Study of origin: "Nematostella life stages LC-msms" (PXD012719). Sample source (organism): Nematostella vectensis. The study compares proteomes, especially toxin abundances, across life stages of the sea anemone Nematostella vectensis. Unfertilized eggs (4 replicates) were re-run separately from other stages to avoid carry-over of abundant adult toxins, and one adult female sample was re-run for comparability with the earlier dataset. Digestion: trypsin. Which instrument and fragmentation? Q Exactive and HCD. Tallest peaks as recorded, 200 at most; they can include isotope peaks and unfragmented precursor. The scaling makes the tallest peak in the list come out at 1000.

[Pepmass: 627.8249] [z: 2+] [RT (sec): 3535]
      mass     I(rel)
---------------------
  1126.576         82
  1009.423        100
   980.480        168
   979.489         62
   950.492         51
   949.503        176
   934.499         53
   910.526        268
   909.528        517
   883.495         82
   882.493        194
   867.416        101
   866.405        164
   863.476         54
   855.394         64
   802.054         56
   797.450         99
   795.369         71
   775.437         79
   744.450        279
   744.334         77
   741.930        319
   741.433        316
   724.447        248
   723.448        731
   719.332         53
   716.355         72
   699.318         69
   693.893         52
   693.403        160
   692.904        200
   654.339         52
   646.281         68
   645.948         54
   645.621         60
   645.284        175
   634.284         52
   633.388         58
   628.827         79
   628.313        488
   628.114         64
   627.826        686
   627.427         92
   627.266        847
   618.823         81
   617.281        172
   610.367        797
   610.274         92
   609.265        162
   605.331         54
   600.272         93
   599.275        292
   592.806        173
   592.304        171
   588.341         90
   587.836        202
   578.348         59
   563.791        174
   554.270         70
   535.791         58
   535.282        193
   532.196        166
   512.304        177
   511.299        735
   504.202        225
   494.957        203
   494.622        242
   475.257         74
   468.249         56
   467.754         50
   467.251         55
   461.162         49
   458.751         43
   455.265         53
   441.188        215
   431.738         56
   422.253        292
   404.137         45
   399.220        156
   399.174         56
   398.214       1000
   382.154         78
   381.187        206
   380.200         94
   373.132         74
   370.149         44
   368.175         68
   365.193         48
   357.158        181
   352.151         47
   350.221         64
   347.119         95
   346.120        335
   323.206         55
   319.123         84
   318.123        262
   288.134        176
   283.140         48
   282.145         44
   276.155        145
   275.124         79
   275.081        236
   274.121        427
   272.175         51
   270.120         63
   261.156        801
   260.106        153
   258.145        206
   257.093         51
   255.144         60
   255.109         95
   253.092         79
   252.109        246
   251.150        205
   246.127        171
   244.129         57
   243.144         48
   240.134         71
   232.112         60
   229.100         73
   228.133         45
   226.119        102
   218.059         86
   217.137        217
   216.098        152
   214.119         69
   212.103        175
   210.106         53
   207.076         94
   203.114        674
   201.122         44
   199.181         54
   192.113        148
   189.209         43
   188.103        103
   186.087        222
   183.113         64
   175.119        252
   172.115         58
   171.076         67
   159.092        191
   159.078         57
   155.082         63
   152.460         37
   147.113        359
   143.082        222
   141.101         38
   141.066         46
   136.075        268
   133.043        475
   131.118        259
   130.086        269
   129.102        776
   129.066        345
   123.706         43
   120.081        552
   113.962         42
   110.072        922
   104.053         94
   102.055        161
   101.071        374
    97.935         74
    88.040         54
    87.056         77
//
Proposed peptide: AGGC(+57.02)WLVIHNK - 99%
Mods: carbamidomethylation on C4
Theoretical neutral mass: 1253.6339 Da
Precursor error: +1.1 ppm
Share of listed intensity explained: 46%
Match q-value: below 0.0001
From protein: Cytochrome b5 (NEMVEDRAFT_v1g107007, A7S6Y9)
Protein positions: 21-31
Fragment ions: immonium N at 87.056, a2 at 101.071, immonium H at 110.072, b2 at 129.066, y1-H2O at 129.102, y1-NH3 at 130.086, immonium C(cam) at 133.043, y1 at 147.113, immonium W at 159.092, b3 at 186.087, y2-H2O at 243.144, y2-NH3 at 244.129, y2 at 261.156, internal-GGC(+57.02) at 275.081, a4 at 318.123, a4 M+1 at 319.123, b4 at 346.120, internal-IHN at 365.193, y3-H2O at 380.200, y3-NH3 at 381.187, y3 at 398.214, y3 M+1 at 399.220, internal-GC(+57.02)W at 404.137, y7²⁺ at 455.265, internal-GGC(+57.02)W at 461.162, a5 at 504.202, y4 at 511.299, y4 M+1 at 512.304, b5 at 532.196, y8²⁺ at 535.282, y9²⁺ at 563.791, y10²⁺ at 592.304, y10²⁺ M+1 at 592.806, y5 at 610.367, a6 at 617.281, p-H2O²⁺ at 618.823, p²⁺ at 627.826, b6 at 645.284, y6 at 723.448, y6 M+1 at 724.447, y7 at 909.528, y7 M+1 at 910.526, y9 at 1126.576